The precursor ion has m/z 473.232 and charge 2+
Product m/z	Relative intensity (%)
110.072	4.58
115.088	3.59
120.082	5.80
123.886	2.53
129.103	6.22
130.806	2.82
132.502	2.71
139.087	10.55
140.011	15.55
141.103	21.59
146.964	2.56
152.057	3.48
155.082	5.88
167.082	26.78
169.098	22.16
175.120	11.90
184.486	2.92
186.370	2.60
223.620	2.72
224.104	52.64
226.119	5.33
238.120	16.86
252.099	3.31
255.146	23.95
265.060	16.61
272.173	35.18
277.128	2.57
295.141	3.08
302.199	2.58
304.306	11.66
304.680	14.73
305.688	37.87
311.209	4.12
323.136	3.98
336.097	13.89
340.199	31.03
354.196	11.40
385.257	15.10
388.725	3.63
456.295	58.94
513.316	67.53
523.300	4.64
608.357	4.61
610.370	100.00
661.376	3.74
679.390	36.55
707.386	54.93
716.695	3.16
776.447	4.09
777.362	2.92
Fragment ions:
175.12,y1
272.17,y2
385.26,y3
456.30,y4
513.32,y5
610.37,y6
305.69,y6^2+
777.36,y7
169.10,b2
336.10,b3
255.15,y2-NH3
679.39,y7-H3PO4
340.20,y7-H3PO4^2+
776.45,y8-H3PO4
388.73,y8-H3PO4^2+
238.12,b3-H3PO4
141.10,a2
155.08,internal PG
226.12,internal PGA
265.06,internal PS[Phospho]
Peptide: APS[Phospho]PGAIPR
Confidence in the match: 99%
PTMs: phosphorylation on S3
Bonds covered: 7 of 8
Protein match: Uncharacterized protein (A0A913YE76)
Position in protein: 96-104
Measured neutral mass: 944.449 Da
Order not shown by the fragments: A1-P2

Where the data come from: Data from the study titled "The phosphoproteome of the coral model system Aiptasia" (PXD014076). Material from Exaiptasia diaphana was analysed. Conditions of this sample: material: whole anemones; extract: TiO2 phosphopeptide enrichment after high pH fractionation. The peptides come from proteins digested with trypsin. Fragmentation technique: HCD.